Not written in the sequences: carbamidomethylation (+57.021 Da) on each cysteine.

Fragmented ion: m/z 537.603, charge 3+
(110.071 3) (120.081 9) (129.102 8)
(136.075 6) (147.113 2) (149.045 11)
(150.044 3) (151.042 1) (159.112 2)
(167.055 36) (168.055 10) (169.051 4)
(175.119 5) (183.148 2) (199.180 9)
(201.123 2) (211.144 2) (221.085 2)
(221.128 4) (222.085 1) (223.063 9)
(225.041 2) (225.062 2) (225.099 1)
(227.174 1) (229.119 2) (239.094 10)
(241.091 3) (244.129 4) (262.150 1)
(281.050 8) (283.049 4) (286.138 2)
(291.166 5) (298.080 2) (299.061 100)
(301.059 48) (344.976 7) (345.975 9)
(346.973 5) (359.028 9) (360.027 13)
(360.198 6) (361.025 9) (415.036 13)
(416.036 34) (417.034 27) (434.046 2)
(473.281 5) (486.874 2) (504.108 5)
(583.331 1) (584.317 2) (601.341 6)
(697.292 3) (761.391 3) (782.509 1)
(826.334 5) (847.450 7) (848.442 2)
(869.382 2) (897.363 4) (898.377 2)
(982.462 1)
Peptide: YRDFDEALQLANR 90%
PTMs: none
Chemical formula: C70H107N21O23
Calculated mass: 1609.7849 Da
Explained intensity: 10%
Measured neutral mass: 1609.787 Da
Fragment assignments: [(120.081, "imm. F"), (136.075, "imm. Y"), (601.341, "y5"), (360.198, "y3"), (175.119, "y1"), (473.281, "y4"), (826.334, "b6"), (897.363, "b7"), (697.292, "b5"), (584.317, "y5-NH3"), (869.382, "a7")]

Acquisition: The proteins underwent trypsin digestion. Run on Q Exactive, fragmented with HCD.